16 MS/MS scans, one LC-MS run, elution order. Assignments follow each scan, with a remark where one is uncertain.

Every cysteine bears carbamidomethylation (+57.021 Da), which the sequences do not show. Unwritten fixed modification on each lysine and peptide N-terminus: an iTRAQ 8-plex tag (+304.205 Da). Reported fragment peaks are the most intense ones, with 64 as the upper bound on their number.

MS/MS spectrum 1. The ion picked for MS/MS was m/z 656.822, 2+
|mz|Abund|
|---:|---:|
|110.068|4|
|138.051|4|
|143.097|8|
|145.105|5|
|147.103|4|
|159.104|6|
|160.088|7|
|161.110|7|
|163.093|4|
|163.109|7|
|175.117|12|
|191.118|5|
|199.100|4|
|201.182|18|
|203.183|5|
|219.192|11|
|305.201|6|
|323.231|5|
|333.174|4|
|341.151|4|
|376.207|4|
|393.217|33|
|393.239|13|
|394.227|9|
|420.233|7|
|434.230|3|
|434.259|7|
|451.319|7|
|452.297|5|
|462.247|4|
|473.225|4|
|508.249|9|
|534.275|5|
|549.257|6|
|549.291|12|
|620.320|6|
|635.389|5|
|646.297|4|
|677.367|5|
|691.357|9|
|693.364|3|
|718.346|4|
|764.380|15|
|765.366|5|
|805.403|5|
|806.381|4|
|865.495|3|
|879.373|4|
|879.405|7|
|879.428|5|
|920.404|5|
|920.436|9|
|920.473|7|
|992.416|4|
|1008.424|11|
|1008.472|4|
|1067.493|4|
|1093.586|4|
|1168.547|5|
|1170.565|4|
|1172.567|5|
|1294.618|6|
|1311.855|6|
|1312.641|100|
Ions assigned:
mz,ion
175.117,y1 +R
393.217,y3 +FA
508.249,y4 +N[+0.9840]
764.380,y7 +AAN
879.405,y8 +D
434.259,b1 +E
549.291,b2 +D
620.320,b3 +A
691.357,b4 +A
805.403,b5 +N
920.436,b6 +N[+0.9840]
1067.493,b7 +F
1312.641,precursor
Candidate: EDAANN[+0.9840]FAR (95%) / EDAAN[+0.9840]NFAR (5%)
The fragments leave the site open.
PTMs: deamidation on N6
Theoretical neutral mass: 1311.6362 Da
Order taken from the database: none

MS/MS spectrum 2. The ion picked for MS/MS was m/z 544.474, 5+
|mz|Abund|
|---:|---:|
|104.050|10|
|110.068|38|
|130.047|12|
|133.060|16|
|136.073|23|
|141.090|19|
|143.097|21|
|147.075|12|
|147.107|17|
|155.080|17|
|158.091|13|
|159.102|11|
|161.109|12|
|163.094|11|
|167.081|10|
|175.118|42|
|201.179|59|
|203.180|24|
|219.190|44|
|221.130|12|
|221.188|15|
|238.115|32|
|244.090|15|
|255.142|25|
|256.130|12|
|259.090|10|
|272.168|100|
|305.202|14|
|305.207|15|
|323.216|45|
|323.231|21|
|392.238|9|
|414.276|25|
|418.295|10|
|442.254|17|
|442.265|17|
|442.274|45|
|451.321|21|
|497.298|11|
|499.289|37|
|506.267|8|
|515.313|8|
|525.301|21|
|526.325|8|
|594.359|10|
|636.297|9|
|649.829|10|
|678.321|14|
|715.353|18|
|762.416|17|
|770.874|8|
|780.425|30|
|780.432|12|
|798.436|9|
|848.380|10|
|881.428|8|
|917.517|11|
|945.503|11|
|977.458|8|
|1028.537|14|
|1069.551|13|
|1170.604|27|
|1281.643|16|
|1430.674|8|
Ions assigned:
mz,ion
175.118,y1 +R
272.168,y2 +P
442.265,b1 +H
798.436,b5
945.503,b6 +F
158.091,y1-NH3
255.142,y2-NH3
525.301,b2-H2O
780.432,b5-H2O
1028.537,b7-H2O
414.276,a1
104.050,immonium M
110.068,immonium H
136.073,immonium Y
Candidate: HTPGTFTNQMQTSYN[+0.9840]KPR selected as M+1 (20%) / HTPGTFTNQMQ[+0.9840]TSYNKPR selected as M+1 (10%) / HTPGTFTN[+0.9840]QMQTSYN[+0.9840]KPR (10%) / HTPGTFTN[+0.9840]QMQ[+0.9840]TSYNKPR (10%)

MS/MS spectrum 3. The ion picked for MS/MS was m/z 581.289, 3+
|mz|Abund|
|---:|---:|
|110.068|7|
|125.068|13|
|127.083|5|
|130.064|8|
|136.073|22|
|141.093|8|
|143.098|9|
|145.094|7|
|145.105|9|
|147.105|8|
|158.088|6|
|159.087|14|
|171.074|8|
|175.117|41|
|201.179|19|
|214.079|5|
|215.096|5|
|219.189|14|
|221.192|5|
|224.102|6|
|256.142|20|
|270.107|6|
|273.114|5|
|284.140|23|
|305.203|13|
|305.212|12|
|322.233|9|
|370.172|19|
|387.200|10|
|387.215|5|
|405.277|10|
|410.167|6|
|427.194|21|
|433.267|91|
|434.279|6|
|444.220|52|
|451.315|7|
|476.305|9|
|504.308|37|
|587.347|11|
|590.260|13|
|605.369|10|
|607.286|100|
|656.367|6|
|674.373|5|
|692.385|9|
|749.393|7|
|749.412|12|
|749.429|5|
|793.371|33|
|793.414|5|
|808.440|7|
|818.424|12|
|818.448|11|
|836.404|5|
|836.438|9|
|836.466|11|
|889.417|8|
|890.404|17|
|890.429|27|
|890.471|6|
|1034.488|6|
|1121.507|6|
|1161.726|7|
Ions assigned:
mz,ion
175.117,y1 +R
387.200,y3 +PD
444.220,y4 +G
607.286,y5 +Y
793.371,y6 +W
890.404,y7 +P
1034.488,y9 +GS
1121.507,y10 +S
433.267,b1 +Q
370.172,y3-NH3
427.194,y4-NH3
590.260,y5-NH3
405.277,a1
270.107,int GPD
284.140,int PW
305.212,intact tag
Candidate: QVSSGSPWYGPDR selected as M+2 (99%)
PTMs: only the fixed ones
Theoretical neutral mass: 1738.8582 Da
Order taken from the database: V2-S3, G5-S6, P11-D12

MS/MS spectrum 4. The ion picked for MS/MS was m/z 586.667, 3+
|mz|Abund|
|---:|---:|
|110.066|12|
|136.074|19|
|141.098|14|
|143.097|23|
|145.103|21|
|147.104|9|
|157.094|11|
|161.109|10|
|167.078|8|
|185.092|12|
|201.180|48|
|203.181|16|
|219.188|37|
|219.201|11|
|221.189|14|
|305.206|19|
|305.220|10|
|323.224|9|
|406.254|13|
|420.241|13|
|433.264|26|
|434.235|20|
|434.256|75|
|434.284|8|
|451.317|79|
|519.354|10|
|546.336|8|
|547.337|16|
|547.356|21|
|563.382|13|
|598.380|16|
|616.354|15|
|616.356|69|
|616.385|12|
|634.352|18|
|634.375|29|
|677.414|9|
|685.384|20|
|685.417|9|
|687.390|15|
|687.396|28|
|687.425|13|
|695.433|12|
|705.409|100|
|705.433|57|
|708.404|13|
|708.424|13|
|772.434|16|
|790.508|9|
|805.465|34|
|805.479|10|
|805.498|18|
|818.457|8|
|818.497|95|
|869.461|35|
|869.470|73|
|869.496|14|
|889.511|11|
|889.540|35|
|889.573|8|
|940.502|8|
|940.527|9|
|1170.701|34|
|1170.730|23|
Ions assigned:
mz,ion
451.317,y1 +K
685.384,y3 +SM[+15.9949]
869.470,y5 +PS
940.502,y6 +A
434.256,b1 +E
547.337,b2 +I
634.375,b3 +S
705.409,b4 +A
818.497,b5 +L
889.540,b6 +A
434.284,y1-NH3
708.424,y4-CH4SO
616.356,b3-H2O
687.396,b4-H2O
406.254,a1
519.354,a2
677.414,a4
185.092,int PS
Candidate: EISALAPSSM[+15.9949]K (99%)
PTMs: oxidation on M10
Theoretical neutral mass: 1756.9854 Da
Order taken from the database: P7-S8, S9-M10

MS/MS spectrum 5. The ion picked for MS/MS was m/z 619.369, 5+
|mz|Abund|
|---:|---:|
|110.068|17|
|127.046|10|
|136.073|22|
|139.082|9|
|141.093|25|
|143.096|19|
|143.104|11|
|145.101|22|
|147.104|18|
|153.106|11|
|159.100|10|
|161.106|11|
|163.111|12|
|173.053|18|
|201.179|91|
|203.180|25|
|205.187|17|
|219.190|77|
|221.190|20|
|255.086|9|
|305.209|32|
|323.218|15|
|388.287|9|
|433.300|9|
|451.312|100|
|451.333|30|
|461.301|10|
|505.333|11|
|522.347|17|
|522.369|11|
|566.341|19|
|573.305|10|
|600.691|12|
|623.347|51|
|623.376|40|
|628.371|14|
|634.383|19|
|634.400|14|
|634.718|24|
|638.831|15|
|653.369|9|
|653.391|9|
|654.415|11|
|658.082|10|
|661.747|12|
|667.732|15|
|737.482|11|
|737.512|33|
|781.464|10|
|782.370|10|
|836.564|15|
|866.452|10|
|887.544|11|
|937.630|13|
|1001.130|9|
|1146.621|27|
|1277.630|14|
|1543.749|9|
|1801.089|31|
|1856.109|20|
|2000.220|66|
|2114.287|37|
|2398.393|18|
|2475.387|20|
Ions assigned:
mz,ion
451.312,y1 +K
566.341,y2 +D
623.376,y3 +G
866.452,y6 +DGA
737.512,b1 +K
937.630,b3 +VT
634.383,b9(3+)
2000.220,b10 +V
2398.393,b14
634.718,b9(3+)+i
Candidate: KVTISKDDTVILDGAGDK selected as M+1 (99%)
PTMs: only the fixed ones
Theoretical neutral mass: 3090.8211 Da
Order taken from the database: V2-T3, I4-T9, D13-G14

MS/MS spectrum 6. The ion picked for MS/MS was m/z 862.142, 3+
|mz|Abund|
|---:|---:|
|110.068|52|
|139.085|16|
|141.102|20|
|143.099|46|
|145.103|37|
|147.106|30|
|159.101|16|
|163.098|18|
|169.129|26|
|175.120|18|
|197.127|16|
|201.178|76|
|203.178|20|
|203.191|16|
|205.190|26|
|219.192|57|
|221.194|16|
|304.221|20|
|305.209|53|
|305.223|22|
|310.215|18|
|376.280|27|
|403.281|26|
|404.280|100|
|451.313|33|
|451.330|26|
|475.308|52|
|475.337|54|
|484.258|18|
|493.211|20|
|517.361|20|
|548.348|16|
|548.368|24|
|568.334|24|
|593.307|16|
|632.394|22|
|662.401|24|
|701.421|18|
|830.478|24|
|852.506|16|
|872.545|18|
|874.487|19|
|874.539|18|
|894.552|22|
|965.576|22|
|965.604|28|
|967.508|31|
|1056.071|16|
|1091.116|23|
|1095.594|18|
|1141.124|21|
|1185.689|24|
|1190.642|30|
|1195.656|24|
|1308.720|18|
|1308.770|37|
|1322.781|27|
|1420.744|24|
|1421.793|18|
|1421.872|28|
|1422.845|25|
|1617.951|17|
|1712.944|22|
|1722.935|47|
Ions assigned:
mz,ion
451.313,y1 +K
548.368,y2 +P
662.401,y3 +N
872.545,y5 +PL
1195.656,y8 +TE[+21.9819]A
1308.720,y9 +L
1421.793,y10 +L
1617.951,y12 +PV
1091.116,y17(2+)
404.280,b1 +V
475.308,b2 +A
701.421,b4 +PE
967.508,b6 +EH
484.258,b6(2+)
1712.944,b13
376.280,a1
110.068,immonium H
305.209,intact tag
Candidate: VAPEEHPVLLTEAPLNPK plus a sodium ion in place of a proton (+21.982 Da), site not determined (90%)

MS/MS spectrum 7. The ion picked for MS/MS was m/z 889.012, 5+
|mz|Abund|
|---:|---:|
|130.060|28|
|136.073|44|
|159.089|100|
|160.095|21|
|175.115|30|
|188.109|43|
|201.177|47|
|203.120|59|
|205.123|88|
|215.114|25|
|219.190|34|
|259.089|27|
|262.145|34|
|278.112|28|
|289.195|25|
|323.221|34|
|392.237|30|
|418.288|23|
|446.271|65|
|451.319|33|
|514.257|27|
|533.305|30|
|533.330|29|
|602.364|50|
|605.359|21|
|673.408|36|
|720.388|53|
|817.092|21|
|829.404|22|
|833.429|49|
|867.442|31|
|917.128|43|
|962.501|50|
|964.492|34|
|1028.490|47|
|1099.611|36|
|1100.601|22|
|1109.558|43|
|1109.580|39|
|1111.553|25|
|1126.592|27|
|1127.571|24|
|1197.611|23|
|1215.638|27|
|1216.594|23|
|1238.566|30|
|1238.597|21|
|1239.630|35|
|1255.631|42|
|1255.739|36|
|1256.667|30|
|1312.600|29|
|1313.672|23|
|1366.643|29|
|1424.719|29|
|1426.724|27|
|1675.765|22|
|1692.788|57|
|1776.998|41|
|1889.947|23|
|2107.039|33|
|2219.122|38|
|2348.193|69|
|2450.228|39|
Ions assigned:
mz,ion
446.271,y4
602.364,y6 +GV
673.408,y7 +A
833.429,y8 +C
1109.558,y10 +FE
1238.597,y11 +E
1366.643,y12 +Q
533.330,b2 +LN[+0.9840]
1100.601,b7
1215.638,b8 +N[+0.9840]
2107.039,b16
2450.228,b19 +IET
1111.553,b26(3+)
1197.611,b8-H2O
1216.594,b19-H2O(2+)
136.073,immonium Y
159.089,immonium W
Candidate: LN[+0.9840]AQRPDN[+0.9840]RIESEGGYIETWNPNNQEFECAGVALSR (20%) / LN[+0.9840]AQRPDN[+0.9840]RLESEGGYIETWNPNNQEFECAGVALSR (20%) / LN[+0.9840]AQRPDNRIESEGGYIETWNPNN[+0.9840]QEFECAGVALSR (15%) / LN[+0.9840]AQRPDNRIESEGGYIETWNPN[+0.9840]NQEFECAGVALSR (5%)

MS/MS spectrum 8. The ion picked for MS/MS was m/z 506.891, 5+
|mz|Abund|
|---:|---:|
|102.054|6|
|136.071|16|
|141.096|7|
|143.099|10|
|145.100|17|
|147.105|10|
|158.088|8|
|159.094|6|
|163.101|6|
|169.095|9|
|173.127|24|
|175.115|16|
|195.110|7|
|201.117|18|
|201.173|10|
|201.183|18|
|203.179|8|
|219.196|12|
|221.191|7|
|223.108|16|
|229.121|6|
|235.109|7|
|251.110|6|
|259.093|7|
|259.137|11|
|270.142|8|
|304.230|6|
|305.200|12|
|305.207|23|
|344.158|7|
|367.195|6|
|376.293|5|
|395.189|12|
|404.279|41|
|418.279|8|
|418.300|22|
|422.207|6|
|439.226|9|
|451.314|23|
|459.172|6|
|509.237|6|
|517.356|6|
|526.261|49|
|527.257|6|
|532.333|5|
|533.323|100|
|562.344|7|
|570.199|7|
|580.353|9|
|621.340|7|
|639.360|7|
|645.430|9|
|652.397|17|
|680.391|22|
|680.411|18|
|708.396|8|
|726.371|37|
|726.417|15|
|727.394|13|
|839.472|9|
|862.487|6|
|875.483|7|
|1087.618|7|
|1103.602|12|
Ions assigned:
mz,ion
451.314,y1 +K
580.353,y2 +E
1087.618,y7
404.279,b1 +V
517.356,b2 +L
645.430,b3 +Q
562.344,y2-H2O
102.054,immonium E
305.207,intact tag
Candidate: VLQNDIDLLNPPAELEK selected as M+1 (25%) / VLQN[+0.9840]DIDLLNPPAELEK (25%) / VLQNDIDLLN[+0.9840]PPAELEK (5%)

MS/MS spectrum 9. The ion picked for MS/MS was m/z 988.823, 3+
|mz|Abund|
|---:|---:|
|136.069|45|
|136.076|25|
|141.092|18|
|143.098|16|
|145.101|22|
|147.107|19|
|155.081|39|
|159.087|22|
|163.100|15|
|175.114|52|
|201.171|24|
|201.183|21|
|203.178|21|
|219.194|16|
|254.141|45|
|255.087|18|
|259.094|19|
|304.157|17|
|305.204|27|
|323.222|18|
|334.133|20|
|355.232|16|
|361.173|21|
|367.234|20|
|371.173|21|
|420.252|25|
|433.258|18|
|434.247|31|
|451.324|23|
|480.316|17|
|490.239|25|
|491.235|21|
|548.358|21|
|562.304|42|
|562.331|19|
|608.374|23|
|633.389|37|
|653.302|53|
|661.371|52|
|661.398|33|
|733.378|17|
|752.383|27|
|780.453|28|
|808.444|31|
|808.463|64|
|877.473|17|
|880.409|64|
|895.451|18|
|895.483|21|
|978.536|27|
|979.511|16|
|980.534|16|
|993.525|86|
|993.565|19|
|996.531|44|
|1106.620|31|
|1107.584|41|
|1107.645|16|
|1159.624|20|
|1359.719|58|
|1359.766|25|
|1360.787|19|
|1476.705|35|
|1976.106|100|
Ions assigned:
mz,ion
304.157,y2 +ER
653.302,y5 +YEG
880.409,y7 +QV
1359.719,y12
434.247,b1 +E
562.304,b2 +Q
661.371,b3 +V
808.444,b4 +F
895.483,b5 +S
996.531,b6 +T
1476.705,b10
877.473,b5-H2O
978.536,b6-H2O
979.511,b6-NH3
633.389,a3
780.453,a4
355.232,int LIQ
367.234,int PGVL
480.316,int PGVLI
608.374,int PGVLIQ
136.076,immonium Y
Candidate: EQVFSTYSDN[+0.9840]QPGVLIQVYEGER selected as M+1 (65%) / EQVFSTYSDNQ[+0.9840]PGVLIQVYEGER selected as M+1 (20%)

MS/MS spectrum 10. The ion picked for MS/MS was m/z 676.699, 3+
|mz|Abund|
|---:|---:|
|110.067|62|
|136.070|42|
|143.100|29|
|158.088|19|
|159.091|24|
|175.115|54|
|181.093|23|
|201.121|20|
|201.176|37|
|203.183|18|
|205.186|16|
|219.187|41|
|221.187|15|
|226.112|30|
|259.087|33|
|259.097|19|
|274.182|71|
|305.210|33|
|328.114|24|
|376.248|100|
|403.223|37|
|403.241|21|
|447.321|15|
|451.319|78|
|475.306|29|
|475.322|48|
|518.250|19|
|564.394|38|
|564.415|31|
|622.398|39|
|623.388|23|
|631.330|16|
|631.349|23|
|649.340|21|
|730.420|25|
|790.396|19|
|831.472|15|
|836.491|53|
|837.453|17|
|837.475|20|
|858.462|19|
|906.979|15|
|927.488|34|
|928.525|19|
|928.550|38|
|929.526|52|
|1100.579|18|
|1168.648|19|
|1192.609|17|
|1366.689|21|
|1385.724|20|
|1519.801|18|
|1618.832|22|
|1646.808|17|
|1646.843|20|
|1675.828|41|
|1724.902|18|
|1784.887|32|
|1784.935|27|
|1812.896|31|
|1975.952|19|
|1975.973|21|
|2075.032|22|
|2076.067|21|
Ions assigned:
mz,ion
403.223,y3 +EVR
518.250,y4 +D
631.349,y5 +I
730.420,y6 +V
831.472,y7 +T
928.525,y8 +P
1192.609,y10 +LE[+21.9819]
376.248,b1 +A
475.322,b2 +V
622.398,b3 +F
836.491,b5 +VD
1100.579,b7 +LE[+21.9819]
447.321,a2
Candidate: AVFVDLEPTVIDEVR with a sodium ion in place of a proton (+21.982 Da) (unlocalised) (90%)

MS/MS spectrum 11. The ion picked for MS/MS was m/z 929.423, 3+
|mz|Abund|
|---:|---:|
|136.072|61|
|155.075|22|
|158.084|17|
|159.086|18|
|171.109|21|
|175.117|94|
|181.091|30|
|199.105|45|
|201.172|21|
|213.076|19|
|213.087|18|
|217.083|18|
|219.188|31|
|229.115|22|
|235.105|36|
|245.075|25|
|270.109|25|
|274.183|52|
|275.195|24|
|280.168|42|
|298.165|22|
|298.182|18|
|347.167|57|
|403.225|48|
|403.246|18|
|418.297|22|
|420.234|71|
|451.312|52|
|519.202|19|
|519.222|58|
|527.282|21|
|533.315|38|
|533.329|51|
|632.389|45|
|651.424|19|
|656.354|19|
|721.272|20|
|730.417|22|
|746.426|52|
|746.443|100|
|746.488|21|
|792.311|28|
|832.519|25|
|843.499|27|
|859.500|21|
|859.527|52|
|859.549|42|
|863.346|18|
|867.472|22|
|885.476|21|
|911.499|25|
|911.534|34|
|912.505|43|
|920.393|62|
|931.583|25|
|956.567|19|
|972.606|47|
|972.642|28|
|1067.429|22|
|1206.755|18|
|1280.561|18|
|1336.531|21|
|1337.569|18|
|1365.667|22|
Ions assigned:
mz,ion
175.117,y1 +R
347.167,y3 +GN[+0.9840]
519.222,y5 +GD
721.272,y7 +SD
792.311,y8 +A
863.346,y9 +A
1067.429,y11 +FG
1336.531,y14 +GPD
420.234,b1 +D
533.329,b2 +L
632.389,b3 +V
746.443,b4 +N
859.527,b5 +I
972.606,b6 +L
270.109,int N[+0.9840]GP
Candidate: DLVNILYAEN[+0.9840]GPDFGAASDGDGN[+0.9840]R (90%) / DLVNILYAENGPDFGAASDGDGN[+0.9840]R selected as M+1 (5%)
Deamidation and a 13C precursor both add about 1 Da.
PTMs: deamidation on N10 and deamidation on N23
Theoretical neutral mass: 2785.2986 Da
Protein: Alpha-D-phosphohexomutase alpha/beta/alpha domain-containing protein (Ahy_A09g042435, A0A445BFU9)
Taxon: Arachis hypogaea
Order taken from the database: Y7-N10, G11-D13, F14-G15, S18-D19, G20-D21, G22-N23

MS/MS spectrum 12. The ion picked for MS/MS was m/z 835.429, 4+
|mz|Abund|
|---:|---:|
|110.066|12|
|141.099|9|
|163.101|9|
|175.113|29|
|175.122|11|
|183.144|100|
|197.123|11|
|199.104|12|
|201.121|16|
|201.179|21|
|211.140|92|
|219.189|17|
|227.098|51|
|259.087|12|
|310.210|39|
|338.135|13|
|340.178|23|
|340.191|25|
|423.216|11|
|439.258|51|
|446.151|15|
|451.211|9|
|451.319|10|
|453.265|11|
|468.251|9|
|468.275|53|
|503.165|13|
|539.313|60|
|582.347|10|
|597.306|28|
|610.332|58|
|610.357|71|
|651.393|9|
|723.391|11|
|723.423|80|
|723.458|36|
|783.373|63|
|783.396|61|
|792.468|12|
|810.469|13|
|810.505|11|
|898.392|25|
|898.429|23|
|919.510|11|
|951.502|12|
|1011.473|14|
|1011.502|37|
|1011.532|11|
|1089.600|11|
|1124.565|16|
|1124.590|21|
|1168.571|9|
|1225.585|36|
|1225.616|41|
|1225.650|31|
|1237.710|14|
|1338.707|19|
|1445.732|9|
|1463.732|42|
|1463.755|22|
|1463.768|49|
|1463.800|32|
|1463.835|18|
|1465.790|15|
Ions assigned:
mz,ion
175.122,y1 +R
597.306,y5
783.373,y7 +GE
898.392,y8 +D
1011.473,y9 +L
1124.565,y10 +L
1463.755,y13 +PEI
951.502,y17(2+)
468.275,b1 +Y
539.313,b2 +A
610.357,b3 +A
723.423,b4 +I
810.469,b5 +S
1168.571,b8 +QDN[+0.9840]
1225.585,b9 +G
1338.707,b10 +L
610.332,y11-H2O(2+)
1445.732,y13-H2O
792.468,b5-H2O
582.347,a3
310.210,int LVP
439.258,int PIVE
446.151,int SQDN[+0.9840]
Candidate: YAAISQDN[+0.9840]GLVPIVEPEILLDGEHGIDR (95%)
PTMs: deamidation on N8
Theoretical neutral mass: 3337.7349 Da
Order taken from the database: Q6-N8, P12-E15, P16-I18, G22-E23, H24-D27

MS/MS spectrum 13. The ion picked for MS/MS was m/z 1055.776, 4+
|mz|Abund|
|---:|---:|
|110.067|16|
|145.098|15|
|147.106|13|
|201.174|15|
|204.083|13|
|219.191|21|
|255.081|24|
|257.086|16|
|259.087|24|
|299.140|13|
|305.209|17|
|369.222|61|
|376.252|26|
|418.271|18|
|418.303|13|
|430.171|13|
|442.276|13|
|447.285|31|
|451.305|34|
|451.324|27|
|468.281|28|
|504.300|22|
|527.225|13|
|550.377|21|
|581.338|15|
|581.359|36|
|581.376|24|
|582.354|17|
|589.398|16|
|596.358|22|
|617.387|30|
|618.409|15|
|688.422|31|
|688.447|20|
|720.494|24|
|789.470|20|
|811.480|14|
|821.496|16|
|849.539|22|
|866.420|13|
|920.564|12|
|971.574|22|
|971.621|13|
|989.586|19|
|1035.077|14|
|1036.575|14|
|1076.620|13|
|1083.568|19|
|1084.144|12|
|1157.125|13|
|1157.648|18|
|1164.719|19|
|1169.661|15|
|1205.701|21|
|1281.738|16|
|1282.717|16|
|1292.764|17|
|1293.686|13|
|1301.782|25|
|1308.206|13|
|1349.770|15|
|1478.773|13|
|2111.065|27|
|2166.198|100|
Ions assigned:
mz,ion
451.324,y1 +K
550.377,y2 +V
720.494,y4 +GL
849.539,y5 +E
920.564,y6 +A
1164.719,y8 +ML
1035.077,y16(2+)
2166.198,y17 +P
1083.568,y17(2+)
1157.125,y18(2+) +F
376.252,b1 +A
447.285,b2 +A
504.300,b3 +G
617.387,b4 +I
688.422,b5 +A
789.470,b6 +T
989.586,b8 +SL
811.480,y12-H2O(2+)
971.574,b8-H2O
589.398,a4
430.171,int QWD
527.225,int PN[+0.9840]GWA
305.209,intact tag
Candidate: AAGIATSLTDSGQQWDFPN[+0.9840]GWAPLQHMLAEGLVK selected as M+1 (35%) / AAGIATSLTDSGQ[+0.9840]QWDFPN[+0.9840]GWAPLQHMLAEGLVK (30%) / AAGIATSLTDSGQQ[+0.9840]WDFPN[+0.9840]GWAPLQHMLAEGLVK (10%)

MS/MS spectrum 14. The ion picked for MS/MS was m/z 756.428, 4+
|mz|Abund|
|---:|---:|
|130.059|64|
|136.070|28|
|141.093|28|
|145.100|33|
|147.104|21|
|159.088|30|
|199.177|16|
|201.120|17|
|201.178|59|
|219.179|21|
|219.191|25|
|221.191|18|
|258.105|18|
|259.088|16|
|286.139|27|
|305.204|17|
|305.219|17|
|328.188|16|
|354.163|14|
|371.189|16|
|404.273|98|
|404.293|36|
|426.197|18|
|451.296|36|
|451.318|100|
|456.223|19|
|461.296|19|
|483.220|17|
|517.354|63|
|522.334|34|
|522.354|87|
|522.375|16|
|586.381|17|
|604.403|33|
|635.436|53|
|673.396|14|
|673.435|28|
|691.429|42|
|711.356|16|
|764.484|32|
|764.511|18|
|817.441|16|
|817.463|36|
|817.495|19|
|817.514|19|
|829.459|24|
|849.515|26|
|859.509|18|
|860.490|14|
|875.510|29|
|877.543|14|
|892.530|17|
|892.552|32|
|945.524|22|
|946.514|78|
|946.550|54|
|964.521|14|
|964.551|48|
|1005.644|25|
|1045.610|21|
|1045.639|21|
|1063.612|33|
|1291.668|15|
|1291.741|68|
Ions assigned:
mz,ion
451.318,y1 +K
522.354,y2 +A
635.436,y3 +L
764.484,y4 +E
892.530,y5 +Q
1005.644,y6 +L
404.273,b1 +V
604.403,b3 +LS
691.429,b4 +S
964.551,b6 +WS
1063.612,b7 +V
1291.741,b9 +LD
875.510,y5-NH3
586.381,b3-H2O
859.509,b5-H2O
946.514,b6-H2O
1045.610,b7-H2O
286.139,int DIG
328.188,int VLD
Candidate: VLSSWSVLDIGTGN[+0.9840]GLLLQELAK (65%) / VLSSWSVLDIGTGNGLLLQELAK selected as M+1 (15%) / VLSSWSVIDIGTGNGLLLQELAK selected as M+1 (15%)

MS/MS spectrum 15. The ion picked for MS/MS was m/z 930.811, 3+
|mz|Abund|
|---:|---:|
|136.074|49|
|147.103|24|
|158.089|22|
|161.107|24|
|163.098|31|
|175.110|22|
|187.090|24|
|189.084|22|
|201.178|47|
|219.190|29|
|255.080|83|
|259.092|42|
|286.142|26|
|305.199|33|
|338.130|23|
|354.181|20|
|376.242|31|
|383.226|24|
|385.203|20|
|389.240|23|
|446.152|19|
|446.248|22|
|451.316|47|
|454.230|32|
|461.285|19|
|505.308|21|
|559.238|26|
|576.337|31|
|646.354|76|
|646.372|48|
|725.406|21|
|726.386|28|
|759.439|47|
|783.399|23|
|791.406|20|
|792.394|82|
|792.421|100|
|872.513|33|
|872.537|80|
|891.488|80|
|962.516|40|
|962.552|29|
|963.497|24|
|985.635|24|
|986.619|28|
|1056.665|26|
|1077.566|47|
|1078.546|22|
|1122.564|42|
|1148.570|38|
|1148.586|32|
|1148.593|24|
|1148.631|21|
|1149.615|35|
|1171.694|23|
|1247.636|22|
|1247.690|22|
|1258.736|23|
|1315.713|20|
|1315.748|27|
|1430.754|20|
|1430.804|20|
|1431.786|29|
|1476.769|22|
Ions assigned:
mz,ion
646.354,y6
759.439,y7 +L
872.513,y8 +L
1315.713,y13
1430.754,y14 +D
576.337,b3 +AEA
792.394,b5 +TD
891.488,b6 +V
962.516,b7 +A
1148.570,b9 +N[+0.9840]A
1247.636,b10 +V
286.142,int DVA
Candidate: AEATDVAN[+0.9840]AVLDGSDAILLGAETLR (85%)
PTMs: deamidation on N8
Theoretical neutral mass: 2789.4601 Da
Order taken from the database: A1-A3, T4-D5, N8-A9, G13-I17, G20-R25

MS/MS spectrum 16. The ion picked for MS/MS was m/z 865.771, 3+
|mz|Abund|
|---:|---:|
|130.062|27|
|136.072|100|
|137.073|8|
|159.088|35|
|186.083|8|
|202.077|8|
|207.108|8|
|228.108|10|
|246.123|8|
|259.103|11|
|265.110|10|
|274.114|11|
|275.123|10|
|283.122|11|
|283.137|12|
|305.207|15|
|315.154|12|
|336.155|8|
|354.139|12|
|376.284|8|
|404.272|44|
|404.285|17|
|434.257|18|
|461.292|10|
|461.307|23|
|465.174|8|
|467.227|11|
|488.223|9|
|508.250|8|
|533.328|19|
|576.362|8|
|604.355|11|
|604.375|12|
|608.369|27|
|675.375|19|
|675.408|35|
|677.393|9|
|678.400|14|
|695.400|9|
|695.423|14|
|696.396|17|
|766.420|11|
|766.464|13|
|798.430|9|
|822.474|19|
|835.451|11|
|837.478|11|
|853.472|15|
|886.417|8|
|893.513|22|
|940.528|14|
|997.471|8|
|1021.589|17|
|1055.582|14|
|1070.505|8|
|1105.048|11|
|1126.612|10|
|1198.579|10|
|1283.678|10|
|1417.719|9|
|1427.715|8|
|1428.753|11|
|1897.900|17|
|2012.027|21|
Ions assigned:
mz,ion
940.528,y9
1283.678,y12 +DLD
434.257,b1 +E
533.328,b2 +V
604.355,b3 +A
675.408,b4 +A
822.474,b5 +F
893.513,b6 +A
1021.589,b7 +Q
1427.715,b11
576.362,a3
Candidate: EVAAFAQFGSDLDAATQALLN[-17.0265]R (25%) / EVAAFAQFGSDLDAATQ[-17.0265]ALLNR (10%)
The fragments leave the site open.

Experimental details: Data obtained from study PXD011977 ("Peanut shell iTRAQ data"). Taxon: Arachis hypogaea. Conditions of this sample: run type: fraction series; material: shell; extract: high-pH reversed-phase peptide fraction; itraq channels: mixed treatment conditions. The peptides result from digestion with trypsin. The mass spectrometer was TripleTOF 5600.